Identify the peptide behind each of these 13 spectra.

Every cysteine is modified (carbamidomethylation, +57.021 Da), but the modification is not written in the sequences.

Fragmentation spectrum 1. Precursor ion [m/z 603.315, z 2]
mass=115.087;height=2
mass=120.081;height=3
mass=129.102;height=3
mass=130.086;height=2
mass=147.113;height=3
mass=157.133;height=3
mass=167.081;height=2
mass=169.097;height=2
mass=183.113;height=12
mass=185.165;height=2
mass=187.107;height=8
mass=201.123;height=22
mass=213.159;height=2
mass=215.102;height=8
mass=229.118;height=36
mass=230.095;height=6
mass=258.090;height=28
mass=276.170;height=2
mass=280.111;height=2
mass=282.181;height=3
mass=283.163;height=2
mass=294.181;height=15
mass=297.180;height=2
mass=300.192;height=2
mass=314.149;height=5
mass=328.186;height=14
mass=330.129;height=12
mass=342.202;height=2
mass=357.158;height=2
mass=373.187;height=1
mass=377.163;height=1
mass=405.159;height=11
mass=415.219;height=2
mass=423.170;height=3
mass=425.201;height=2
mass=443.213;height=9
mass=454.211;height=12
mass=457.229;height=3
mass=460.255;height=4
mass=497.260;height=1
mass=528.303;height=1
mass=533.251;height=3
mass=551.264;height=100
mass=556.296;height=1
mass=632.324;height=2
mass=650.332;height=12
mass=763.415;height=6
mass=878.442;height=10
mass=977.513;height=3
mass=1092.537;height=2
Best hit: LDVDLVPCFK
P(correct): 0.99
Not ruled out: none close
Calculated mass: 1204.6162 Da
Intensity explained: 87%
Measured neutral mass: 1204.615 Da
Fragment assignments: 147.113 y_1+; 294.181 y_2+; 454.211 y_3+; 551.264 y_4+; 650.332 y_5+; 763.415 y_6+; 878.442 y_7+; 977.513 y_8+; 1092.537 y_9+; 229.118 b_2+; 328.186 b_3+; 443.213 b_4+; 556.296 b_5+; 129.102 y_1-H2O+; 130.086 y_1-NH3+; 276.170 y_2-H2O+; 533.251 y_4-H2O+; 425.201 b_4-H2O+; 201.123 a_2+; 300.192 a_3+; 415.219 a_4+; 528.303 a_5+; 185.165 internal LV-CO; 187.107 internal DV-CO; 213.159 internal LV; 215.102 internal DV; 230.095 internal PC-CO; 258.090 internal PC; 330.129 internal DVD; 357.158 internal VPC; 405.159 internal PCF; 120.081 imm F

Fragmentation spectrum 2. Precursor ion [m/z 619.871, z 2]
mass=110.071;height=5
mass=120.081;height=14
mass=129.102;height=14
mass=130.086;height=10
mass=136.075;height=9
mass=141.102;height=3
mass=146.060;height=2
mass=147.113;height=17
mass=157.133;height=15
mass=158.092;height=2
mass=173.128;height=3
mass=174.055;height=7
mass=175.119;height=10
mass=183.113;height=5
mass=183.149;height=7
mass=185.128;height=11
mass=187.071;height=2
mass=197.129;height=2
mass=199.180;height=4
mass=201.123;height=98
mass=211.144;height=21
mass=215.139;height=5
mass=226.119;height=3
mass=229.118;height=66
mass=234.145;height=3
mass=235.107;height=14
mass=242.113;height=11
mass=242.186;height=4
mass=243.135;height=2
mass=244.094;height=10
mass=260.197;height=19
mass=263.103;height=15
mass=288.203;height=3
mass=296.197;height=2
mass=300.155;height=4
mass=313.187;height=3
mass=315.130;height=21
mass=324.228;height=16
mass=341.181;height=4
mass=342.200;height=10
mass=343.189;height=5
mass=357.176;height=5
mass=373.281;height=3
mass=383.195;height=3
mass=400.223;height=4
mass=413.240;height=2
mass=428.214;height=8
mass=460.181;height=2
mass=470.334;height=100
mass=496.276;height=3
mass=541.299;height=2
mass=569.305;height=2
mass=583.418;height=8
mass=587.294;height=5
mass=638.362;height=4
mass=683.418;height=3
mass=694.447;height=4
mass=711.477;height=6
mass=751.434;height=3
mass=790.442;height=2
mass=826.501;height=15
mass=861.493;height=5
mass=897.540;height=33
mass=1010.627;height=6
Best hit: DLIADQIPLLK
P(correct): 0.99
Not ruled out: none close
Calculated mass: 1237.7282 Da
Intensity explained: 75%
Measured neutral mass: 1237.727 Da
Fragment assignments: 147.113 y_1+; 260.197 y_2+; 373.281 y_3+; 470.334 y_4+; 583.418 y_5+; 711.477 y_6+; 826.501 y_7+; 897.540 y_8+; 1010.627 y_9+; 229.118 b_2+; 342.200 b_3+; 413.240 b_4+; 129.102 y_1-H2O+; 130.086 y_1-NH3+; 242.186 y_2-H2O+; 694.447 y_6-NH3+; 201.123 a_2+; 157.133 internal IA-CO; 183.149 internal IP-CO; 185.128 internal IA; 187.071 internal AD; 211.144 internal IP; 244.094 internal DQ; 300.155 internal IAD; 315.130 internal ADQ; 324.228 internal IPL; 357.176 internal DQI; 428.214 internal IADQ

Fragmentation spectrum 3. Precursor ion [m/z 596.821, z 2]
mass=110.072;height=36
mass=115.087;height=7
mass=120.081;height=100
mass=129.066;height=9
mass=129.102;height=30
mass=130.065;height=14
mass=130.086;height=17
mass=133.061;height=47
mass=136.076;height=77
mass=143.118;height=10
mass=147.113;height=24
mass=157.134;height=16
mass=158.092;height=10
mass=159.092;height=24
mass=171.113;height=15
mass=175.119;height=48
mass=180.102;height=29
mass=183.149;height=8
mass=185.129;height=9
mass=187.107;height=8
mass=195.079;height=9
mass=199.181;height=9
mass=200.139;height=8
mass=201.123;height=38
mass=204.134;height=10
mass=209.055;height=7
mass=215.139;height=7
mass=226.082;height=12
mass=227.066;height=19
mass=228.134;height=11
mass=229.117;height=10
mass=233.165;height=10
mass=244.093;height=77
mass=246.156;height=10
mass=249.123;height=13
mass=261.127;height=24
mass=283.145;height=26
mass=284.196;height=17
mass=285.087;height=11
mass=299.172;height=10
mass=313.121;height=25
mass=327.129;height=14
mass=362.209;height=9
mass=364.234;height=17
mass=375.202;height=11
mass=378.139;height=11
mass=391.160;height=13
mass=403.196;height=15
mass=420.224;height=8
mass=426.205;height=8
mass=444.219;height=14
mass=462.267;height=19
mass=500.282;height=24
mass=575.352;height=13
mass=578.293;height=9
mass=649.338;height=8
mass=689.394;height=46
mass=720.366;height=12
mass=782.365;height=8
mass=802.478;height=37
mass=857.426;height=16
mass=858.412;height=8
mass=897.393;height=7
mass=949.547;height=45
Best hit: DQFLNLTVSR
P(correct): 0.99
Not ruled out: none close
Calculated mass: 1191.6248 Da
Intensity explained: 35%
Measured neutral mass: 1191.627 Da
Fragment assignments: 175.119 y_1+; 462.267 y_4+; 575.352 y_5+; 689.394 y_6+; 802.478 y_7+; 949.547 y_8+; 244.093 b_2+; 391.160 b_3+; 158.092 y_1-NH3+; 226.082 b_2-H2O+; 227.066 b_2-NH3+; 375.202 internal FLN; 120.081 imm F

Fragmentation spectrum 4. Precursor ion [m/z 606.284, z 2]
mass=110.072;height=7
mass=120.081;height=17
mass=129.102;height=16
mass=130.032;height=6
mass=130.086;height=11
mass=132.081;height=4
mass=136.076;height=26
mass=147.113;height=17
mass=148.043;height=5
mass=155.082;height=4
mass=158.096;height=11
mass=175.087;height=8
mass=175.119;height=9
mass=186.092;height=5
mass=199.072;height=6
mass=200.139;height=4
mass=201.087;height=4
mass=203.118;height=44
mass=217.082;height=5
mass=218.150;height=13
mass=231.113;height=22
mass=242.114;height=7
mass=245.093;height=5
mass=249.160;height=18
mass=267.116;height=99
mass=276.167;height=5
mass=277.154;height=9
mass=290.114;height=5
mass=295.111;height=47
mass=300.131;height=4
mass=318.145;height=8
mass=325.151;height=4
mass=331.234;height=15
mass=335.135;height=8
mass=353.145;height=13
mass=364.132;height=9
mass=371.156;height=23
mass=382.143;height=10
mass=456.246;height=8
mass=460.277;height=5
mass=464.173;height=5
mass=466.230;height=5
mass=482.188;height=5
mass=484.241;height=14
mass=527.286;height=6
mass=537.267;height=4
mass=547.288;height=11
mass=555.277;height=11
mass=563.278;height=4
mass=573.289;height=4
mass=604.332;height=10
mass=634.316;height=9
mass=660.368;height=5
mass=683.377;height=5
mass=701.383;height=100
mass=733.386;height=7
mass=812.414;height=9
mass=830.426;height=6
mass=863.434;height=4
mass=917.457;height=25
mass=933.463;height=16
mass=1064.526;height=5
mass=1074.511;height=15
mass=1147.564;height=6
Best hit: M[Oxidation]FSEPGSELAK
P(correct): 0.99
Not ruled out: none close
Calculated mass: 1210.5540 Da
Intensity explained: 63%
Measured neutral mass: 1210.553 Da
Fragment assignments: 147.113 y_1+; 218.150 y_2+; 331.234 y_3+; 460.277 y_4+; 604.332 y_6+; 701.383 y_7+; 830.426 y_8+; 917.457 y_9+; 1064.526 y_10+; 295.111 b_2+; 382.143 b_3+; 129.102 y_1-H2O+; 130.086 y_1-NH3+; 200.139 y_2-H2O+; 683.377 y_7-H2O+; 812.414 y_8-H2O+; 231.113 b_2-CH4SO+; 318.145 b_3-CH4SO+; 364.132 b_3-H2O+; 267.116 a_2+; 155.082 internal PG; 199.072 internal SE-H2O; 217.082 internal SE; 242.114 internal PGS; 371.156 internal SEPG; 484.241 internal PGSEL; 555.277 internal PGSELA; 120.081 imm F

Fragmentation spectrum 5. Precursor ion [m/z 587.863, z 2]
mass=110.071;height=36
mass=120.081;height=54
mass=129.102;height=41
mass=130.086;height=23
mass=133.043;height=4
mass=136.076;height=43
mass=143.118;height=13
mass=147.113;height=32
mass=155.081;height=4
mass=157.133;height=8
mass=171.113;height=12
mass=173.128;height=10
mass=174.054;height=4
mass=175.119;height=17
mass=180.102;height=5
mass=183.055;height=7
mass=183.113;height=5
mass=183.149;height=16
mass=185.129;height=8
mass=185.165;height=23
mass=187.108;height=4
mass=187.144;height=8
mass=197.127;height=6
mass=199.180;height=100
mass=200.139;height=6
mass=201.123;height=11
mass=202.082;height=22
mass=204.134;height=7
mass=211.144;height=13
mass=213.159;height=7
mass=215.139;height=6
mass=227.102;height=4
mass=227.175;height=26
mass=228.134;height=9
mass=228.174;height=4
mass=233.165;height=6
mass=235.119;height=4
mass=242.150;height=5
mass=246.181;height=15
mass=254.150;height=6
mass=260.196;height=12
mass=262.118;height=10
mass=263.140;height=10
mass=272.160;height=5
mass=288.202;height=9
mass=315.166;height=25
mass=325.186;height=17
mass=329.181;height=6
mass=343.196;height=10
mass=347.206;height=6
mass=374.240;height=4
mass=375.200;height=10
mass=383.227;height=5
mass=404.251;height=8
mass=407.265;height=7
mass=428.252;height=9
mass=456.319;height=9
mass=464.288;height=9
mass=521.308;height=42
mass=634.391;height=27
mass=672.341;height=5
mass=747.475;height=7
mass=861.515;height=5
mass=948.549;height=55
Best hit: IISNLIGGFLK
P(correct): 0.99
Not ruled out: none close
Calculated mass: 1173.7121 Da
Intensity explained: 62%
Measured neutral mass: 1173.711 Da
Fragment assignments: 147.113 y_1+; 260.196 y_2+; 407.265 y_3+; 464.288 y_4+; 521.308 y_5+; 634.391 y_6+; 747.475 y_7+; 374.240 y_7++; 861.515 y_8+; 948.549 y_9+; 227.175 b_2+; 428.252 b_4+; 129.102 y_1-H2O+; 130.086 y_1-NH3+; 199.180 a_2+; 143.118 internal IG-CO; 171.113 internal IG; 173.128 internal IS-CO; 183.113 internal IS-H2O; 200.139 internal NL-CO; 201.123 internal IS; 202.082 internal SN; 228.134 internal NL; 262.118 internal GGF; 315.166 internal ISN; 375.200 internal IGGF; 120.081 imm F

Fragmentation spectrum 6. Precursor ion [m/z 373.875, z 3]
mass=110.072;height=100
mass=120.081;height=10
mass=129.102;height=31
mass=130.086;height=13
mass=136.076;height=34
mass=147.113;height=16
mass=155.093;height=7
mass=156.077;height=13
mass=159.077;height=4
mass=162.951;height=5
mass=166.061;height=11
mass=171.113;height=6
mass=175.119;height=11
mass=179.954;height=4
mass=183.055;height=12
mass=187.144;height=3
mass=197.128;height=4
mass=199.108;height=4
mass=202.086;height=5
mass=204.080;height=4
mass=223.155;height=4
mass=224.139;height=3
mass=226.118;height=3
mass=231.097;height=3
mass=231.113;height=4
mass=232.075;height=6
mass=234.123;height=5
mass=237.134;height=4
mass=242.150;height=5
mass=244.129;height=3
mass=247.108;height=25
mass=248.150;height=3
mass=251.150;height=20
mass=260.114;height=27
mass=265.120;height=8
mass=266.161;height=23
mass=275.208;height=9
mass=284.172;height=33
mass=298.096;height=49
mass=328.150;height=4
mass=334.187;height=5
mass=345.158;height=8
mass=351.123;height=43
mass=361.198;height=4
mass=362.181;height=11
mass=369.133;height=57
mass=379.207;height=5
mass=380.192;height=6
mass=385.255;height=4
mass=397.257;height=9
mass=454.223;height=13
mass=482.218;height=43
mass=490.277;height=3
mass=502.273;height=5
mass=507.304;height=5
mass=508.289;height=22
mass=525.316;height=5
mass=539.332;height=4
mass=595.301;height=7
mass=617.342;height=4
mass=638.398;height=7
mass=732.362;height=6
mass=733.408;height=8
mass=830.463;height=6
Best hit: HCALLQIHK
P(correct): 0.99
Not ruled out: none close
Calculated mass: 1118.6019 Da
Intensity explained: 65%
Measured neutral mass: 1118.603 Da
Fragment assignments: 147.113 y_1+; 284.172 y_2+; 397.257 y_3+; 525.316 y_4+; 638.398 y_5+; 298.096 b_2+; 369.133 b_3+; 482.218 b_4+; 595.301 b_5+; 362.181 b_6++; 129.102 y_1-H2O+; 130.086 y_1-NH3+; 266.161 y_2-H2O+; 507.304 y_4-H2O+; 508.289 y_4-NH3+; 351.123 b_3-H2O+; 454.223 a_4+; 204.080 internal CA-CO; 223.155 internal IH-CO; 232.075 internal CA; 242.150 internal LQ; 251.150 internal IH; 345.158 internal CAL; 379.207 internal QIH; 110.072 imm H

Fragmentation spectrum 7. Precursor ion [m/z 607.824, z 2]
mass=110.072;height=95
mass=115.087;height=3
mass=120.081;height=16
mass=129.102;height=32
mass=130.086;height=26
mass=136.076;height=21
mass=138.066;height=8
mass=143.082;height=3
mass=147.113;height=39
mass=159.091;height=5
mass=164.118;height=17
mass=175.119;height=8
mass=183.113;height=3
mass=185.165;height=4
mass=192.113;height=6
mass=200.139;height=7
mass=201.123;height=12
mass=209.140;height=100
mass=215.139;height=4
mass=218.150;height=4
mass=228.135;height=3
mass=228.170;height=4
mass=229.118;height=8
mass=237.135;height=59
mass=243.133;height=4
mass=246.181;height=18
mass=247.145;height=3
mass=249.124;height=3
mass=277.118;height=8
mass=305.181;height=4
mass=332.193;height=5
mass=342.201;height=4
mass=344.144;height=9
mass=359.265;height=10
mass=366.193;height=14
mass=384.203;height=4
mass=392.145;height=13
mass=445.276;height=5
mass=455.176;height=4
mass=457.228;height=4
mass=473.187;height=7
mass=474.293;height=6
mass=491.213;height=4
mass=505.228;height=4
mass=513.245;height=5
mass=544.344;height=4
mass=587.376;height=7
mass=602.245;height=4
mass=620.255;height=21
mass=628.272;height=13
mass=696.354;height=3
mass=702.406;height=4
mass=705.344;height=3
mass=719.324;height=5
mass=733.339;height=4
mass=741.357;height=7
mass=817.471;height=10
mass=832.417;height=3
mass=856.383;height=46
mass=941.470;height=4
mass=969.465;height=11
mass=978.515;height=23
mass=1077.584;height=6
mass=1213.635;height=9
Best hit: HVFEDLDIVK
P(correct): 0.99
Not ruled out: none close
Calculated mass: 1213.6343 Da
Intensity explained: 77%
Measured neutral mass: 1213.633 Da
Fragment assignments: 147.113 y_1+; 246.181 y_2+; 359.265 y_3+; 474.293 y_4+; 587.376 y_5+; 702.406 y_6+; 978.515 y_8+; 1077.584 y_9+; 237.135 b_2+; 384.203 b_3+; 513.245 b_4+; 628.272 b_5+; 741.357 b_6+; 856.383 b_7+; 969.465 b_8+; 129.102 y_1-H2O+; 130.086 y_1-NH3+; 228.170 y_2-H2O+; 366.193 b_3-H2O+; 209.140 a_2+; 941.470 a_8+; 201.123 internal DL-CO; 229.118 internal DL; 247.145 internal VF; 249.124 internal FE-CO; 277.118 internal FE; 342.201 internal LDI; 344.144 internal DLD; 392.145 internal FED; 457.228 internal DLDI; 473.187 internal EDLD; 491.213 internal VFED; 505.228 internal FEDL; 110.072 imm H; 120.081 imm F

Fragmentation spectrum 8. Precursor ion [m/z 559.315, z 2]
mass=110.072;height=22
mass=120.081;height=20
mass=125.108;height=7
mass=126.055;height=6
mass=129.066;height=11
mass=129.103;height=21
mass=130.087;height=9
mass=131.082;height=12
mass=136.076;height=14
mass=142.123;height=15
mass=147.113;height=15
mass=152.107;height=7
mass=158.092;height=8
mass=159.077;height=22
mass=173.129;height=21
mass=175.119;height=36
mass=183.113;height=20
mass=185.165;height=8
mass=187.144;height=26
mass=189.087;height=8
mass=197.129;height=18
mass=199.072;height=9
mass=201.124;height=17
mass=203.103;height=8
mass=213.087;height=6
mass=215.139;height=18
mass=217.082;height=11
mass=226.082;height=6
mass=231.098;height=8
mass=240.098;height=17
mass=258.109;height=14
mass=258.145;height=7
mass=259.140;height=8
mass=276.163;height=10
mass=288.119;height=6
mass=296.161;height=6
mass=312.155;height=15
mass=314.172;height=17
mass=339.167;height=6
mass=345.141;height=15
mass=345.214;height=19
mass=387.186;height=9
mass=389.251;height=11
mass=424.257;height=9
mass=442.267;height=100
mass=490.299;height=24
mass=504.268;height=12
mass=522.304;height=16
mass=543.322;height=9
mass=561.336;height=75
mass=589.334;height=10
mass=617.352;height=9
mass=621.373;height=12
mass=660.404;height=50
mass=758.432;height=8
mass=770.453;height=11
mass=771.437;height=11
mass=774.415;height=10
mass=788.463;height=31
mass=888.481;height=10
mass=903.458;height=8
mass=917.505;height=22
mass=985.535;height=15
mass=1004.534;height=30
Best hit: LSEQVATLTR
P(correct): 0.99
Not ruled out: none close
Calculated mass: 1116.6139 Da
Intensity explained: 40%
Measured neutral mass: 1116.615 Da
Fragment assignments: 175.119 y_1+; 276.163 y_2+; 389.251 y_3+; 490.299 y_4+; 561.336 y_5+; 660.404 y_6+; 788.463 y_7+; 917.505 y_8+; 1004.534 y_9+; 201.124 b_2+; 158.092 y_1-NH3+; 259.140 y_2-NH3+; 543.322 y_5-H2O+; 770.453 y_7-H2O+; 771.437 y_7-NH3+; 183.113 b_2-H2O+; 312.155 b_3-H2O+; 173.129 a_2+; 345.141 internal SEQ

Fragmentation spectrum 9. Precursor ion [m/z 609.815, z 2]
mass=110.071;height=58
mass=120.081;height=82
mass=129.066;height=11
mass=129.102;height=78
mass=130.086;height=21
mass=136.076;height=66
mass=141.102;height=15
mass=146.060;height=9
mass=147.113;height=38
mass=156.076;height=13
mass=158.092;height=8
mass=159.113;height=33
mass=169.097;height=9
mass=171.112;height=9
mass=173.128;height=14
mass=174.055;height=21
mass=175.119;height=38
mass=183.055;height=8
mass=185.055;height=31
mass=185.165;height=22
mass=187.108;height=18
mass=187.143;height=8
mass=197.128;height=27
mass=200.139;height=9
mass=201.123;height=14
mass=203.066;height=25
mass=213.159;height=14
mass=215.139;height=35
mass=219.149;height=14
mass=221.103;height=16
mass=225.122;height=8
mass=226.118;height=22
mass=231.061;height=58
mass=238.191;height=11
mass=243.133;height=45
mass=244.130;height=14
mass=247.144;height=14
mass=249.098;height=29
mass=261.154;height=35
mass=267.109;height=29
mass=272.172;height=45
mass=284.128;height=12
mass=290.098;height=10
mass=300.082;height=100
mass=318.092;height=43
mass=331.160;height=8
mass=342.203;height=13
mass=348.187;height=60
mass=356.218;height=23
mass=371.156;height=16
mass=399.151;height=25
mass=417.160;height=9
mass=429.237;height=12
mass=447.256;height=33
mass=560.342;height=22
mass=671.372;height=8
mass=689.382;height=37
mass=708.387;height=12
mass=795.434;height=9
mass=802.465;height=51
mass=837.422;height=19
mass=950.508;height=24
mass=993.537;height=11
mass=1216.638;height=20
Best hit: DDSVIEIVSNK
P(correct): 0.99
Not ruled out: none close
Calculated mass: 1217.6139 Da
Intensity explained: 44%
Measured neutral mass: 1217.615 Da
Fragment assignments: 147.113 y_1+; 261.154 y_2+; 348.187 y_3+; 447.256 y_4+; 560.342 y_5+; 689.382 y_6+; 802.465 y_7+; 231.061 b_2+; 318.092 b_3+; 417.160 b_4+; 129.102 y_1-H2O+; 130.086 y_1-NH3+; 244.130 y_2-NH3+; 331.160 y_3-NH3+; 671.372 y_6-H2O+; 300.082 b_3-H2O+; 399.151 b_4-H2O+; 203.066 a_2+; 290.098 a_3+; 342.203 internal VIE; 356.218 internal IEI; 429.237 internal SVIE

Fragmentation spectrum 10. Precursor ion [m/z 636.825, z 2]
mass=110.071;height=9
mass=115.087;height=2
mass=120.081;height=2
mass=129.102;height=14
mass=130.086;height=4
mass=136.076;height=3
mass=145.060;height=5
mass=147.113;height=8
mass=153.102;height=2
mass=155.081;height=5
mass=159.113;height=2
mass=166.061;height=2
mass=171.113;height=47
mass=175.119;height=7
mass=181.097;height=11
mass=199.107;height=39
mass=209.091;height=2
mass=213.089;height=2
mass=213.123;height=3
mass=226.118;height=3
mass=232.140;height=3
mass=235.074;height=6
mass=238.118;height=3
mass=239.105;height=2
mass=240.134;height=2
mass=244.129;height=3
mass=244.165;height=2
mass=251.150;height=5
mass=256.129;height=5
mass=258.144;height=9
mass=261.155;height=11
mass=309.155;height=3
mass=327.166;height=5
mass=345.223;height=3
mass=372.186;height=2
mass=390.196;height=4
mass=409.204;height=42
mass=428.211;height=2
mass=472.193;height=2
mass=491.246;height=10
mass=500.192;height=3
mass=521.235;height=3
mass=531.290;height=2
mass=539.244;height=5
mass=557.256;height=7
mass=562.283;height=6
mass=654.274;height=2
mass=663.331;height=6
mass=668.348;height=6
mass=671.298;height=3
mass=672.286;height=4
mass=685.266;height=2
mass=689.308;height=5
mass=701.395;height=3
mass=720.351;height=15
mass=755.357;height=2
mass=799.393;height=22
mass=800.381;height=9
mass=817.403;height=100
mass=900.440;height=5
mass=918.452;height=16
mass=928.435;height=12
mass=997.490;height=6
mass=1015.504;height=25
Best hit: SGLPTPGTATENK
P(correct): 0.99
Not ruled out: none close
Calculated mass: 1271.6357 Da
Intensity explained: 79%
Measured neutral mass: 1271.635 Da
Fragment assignments: 147.113 y_1+; 261.155 y_2+; 390.196 y_3+; 491.246 y_4+; 562.283 y_5+; 663.331 y_6+; 720.351 y_7+; 817.403 y_8+; 409.204 y_8++; 918.452 y_9+; 1015.504 y_10+; 145.060 b_2+; 258.144 b_3+; 129.102 y_1-H2O+; 130.086 y_1-NH3+; 244.129 y_2-NH3+; 372.186 y_3-H2O+; 799.393 y_8-H2O+; 800.381 y_8-NH3+; 900.440 y_9-H2O+; 997.490 y_10-H2O+; 240.134 b_3-H2O+; 155.081 internal PG; 171.113 internal GL; 181.097 internal PT-H2O; 199.107 internal PT; 238.118 internal TPG-H2O; 256.129 internal TPG; 327.166 internal PGTA; 428.211 internal PGTAT; 557.256 internal PGTATE

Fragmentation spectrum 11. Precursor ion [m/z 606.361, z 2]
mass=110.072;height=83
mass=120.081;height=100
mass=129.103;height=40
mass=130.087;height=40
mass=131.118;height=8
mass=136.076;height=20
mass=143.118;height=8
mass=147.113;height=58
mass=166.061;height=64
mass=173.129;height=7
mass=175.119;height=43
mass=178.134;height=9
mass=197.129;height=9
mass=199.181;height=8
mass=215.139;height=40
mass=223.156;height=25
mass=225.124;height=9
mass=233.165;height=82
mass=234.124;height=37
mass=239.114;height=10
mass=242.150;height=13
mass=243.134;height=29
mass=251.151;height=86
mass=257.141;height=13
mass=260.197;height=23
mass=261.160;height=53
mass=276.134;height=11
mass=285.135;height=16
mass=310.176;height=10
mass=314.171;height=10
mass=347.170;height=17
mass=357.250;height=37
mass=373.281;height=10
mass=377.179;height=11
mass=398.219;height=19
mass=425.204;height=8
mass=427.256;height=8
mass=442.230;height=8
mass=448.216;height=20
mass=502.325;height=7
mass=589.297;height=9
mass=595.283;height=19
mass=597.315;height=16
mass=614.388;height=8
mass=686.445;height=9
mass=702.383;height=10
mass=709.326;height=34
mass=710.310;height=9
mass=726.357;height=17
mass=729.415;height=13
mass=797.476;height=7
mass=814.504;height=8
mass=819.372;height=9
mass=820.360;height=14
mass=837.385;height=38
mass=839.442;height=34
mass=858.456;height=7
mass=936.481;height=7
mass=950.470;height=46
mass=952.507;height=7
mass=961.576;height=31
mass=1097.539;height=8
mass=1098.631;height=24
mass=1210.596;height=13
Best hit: IHFQALELIK
P(correct): 0.99
Not ruled out: none close
Calculated mass: 1210.7074 Da
Intensity explained: 44%
Measured neutral mass: 1210.707 Da
Fragment assignments: 147.113 y_1+; 260.197 y_2+; 373.281 y_3+; 502.325 y_4+; 686.445 y_6+; 814.504 y_7+; 961.576 y_8+; 1098.631 y_9+; 251.151 b_2+; 398.219 b_3+; 597.315 b_5+; 839.442 b_7+; 129.103 y_1-H2O+; 130.087 y_1-NH3+; 797.476 y_7-NH3+; 223.156 a_2+; 314.171 internal ALE; 347.170 internal FQA; 427.256 internal ALEL; 442.230 internal QALE; 110.072 imm H; 120.081 imm F

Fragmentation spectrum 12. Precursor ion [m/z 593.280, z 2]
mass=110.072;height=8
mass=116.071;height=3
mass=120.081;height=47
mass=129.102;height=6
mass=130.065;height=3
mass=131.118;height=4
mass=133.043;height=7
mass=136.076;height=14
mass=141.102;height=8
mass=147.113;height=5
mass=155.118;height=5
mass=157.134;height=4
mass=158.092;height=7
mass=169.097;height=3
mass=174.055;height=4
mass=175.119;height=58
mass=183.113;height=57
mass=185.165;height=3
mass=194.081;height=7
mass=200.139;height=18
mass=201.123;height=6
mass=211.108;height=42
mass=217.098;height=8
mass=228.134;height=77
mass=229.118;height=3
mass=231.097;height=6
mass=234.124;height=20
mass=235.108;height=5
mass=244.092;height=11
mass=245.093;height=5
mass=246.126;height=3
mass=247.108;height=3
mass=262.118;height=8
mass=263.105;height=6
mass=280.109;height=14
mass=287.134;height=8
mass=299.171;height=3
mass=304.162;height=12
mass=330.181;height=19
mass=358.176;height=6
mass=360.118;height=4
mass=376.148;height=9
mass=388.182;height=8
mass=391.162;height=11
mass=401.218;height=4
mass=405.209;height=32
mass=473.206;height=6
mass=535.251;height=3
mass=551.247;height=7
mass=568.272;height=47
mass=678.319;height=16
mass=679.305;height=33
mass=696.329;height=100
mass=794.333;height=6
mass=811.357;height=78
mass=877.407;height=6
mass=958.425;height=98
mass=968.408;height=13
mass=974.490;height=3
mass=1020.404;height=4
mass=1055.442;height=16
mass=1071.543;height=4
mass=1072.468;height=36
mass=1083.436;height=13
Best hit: LNFDQYTER
P(correct): 0.99
Not ruled out: none close
Calculated mass: 1184.5462 Da
Intensity explained: 76%
Measured neutral mass: 1184.545 Da
Fragment assignments: 175.119 y_1+; 304.162 y_2+; 405.209 y_3+; 568.272 y_4+; 696.329 y_5+; 811.357 y_6+; 958.425 y_7+; 1072.468 y_8+; 228.134 b_2+; 158.092 y_1-NH3+; 287.134 y_2-NH3+; 388.182 y_3-NH3+; 551.247 y_4-NH3+; 678.319 y_5-H2O+; 679.305 y_5-NH3+; 794.333 y_6-NH3+; 1055.442 y_8-NH3+; 211.108 b_2-NH3+; 358.176 b_3-NH3+; 473.206 b_4-NH3+; 200.139 a_2+; 231.097 internal TE; 234.124 internal NF-CO; 244.092 internal DQ; 262.118 internal NF; 391.162 internal FDQ; 120.081 imm F; 136.076 imm Y

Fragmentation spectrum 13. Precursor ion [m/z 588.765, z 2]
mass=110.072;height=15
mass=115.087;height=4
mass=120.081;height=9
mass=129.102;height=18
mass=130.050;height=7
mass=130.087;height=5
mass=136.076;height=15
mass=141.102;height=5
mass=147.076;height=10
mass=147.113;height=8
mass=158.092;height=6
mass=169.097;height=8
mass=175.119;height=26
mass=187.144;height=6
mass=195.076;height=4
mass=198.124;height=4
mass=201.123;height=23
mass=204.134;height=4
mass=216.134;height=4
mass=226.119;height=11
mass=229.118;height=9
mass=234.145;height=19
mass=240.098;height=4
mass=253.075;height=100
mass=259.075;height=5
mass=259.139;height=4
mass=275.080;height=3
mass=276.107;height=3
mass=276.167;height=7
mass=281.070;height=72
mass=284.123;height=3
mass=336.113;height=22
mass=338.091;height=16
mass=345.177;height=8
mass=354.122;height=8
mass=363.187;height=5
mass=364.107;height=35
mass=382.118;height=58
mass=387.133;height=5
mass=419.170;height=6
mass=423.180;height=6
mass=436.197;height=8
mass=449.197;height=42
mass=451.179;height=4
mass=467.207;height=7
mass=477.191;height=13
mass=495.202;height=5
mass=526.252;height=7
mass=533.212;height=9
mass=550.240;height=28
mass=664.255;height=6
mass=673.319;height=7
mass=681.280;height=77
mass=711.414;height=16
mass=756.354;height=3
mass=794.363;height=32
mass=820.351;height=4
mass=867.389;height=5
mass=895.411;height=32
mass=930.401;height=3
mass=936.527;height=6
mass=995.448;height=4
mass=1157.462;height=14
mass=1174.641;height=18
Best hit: VEQM[Oxidation]FYESK
P(correct): 0.90
Not ruled out: none close
Calculated mass: 1175.5169 Da
Intensity explained: 16%
Measured neutral mass: 1175.515 Da
Fragment assignments: 147.113 y_1+; 234.145 y_2+; 363.187 y_3+; 526.252 y_4+; 673.319 y_5+; 820.351 y_6+; 229.118 b_2+; 129.102 y_1-H2O+; 130.087 y_1-NH3+; 216.134 y_2-H2O+; 345.177 y_3-H2O+; 756.354 y_6-CH4SO+; 930.401 y_7-H2O+; 201.123 a_2+; 120.081 imm F; 136.076 imm Y

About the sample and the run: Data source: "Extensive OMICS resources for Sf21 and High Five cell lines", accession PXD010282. The study's record names Spodoptera frugiperda and Trichoplusia ni. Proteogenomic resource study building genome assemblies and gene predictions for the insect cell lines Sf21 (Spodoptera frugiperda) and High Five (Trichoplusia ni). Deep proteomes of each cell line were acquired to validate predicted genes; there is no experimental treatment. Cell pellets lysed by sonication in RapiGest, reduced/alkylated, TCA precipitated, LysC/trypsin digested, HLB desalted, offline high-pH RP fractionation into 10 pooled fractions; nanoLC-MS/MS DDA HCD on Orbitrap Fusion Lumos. Digested with trypsin. Multiply charged fragments may be listed at their singly charged m/z, since the data were charge-deconvoluted.